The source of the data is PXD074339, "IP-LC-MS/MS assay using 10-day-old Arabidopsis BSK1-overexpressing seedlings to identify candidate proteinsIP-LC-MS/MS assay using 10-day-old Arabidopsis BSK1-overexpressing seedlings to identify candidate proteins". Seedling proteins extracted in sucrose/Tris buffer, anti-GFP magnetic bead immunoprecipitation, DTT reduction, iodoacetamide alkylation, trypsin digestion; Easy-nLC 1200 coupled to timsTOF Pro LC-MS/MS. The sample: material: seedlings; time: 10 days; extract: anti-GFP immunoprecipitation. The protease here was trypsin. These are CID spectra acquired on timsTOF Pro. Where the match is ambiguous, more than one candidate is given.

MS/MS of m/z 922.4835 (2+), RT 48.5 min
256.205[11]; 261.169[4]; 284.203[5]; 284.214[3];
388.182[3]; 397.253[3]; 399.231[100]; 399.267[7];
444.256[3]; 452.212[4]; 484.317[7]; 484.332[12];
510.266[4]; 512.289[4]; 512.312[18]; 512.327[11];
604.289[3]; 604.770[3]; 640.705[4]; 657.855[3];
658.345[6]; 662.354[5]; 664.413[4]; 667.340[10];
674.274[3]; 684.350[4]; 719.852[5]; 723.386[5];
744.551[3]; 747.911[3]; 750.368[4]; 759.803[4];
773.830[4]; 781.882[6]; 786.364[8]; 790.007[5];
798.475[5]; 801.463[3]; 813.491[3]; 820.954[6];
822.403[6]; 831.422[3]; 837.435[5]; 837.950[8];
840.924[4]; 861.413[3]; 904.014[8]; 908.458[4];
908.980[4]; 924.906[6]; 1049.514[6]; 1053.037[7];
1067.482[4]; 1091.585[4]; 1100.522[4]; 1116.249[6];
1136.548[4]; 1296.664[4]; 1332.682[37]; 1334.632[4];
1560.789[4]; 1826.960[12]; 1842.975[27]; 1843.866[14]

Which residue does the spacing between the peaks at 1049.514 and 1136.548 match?
Gap of 87.034 observed, consistent with residue mass 87.032 for serine (S).

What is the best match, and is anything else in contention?
[+57.0215]-LIDIPVSNC[+57.0215]LNSNISK
Confidence in the match: good

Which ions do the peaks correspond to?
b3 399.231
y12 1332.682
b4 512.312
a2 256.205
a4 484.317
y9 1049.514
y13 2+ 723.386
y6 662.354
y15 2+ 837.435
b2 284.203
y10 1136.548
b11 1296.664
y14 1560.789
y4-NH3 444.256

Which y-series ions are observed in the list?
y6, y9, y10, y12, y13, y14 and y15.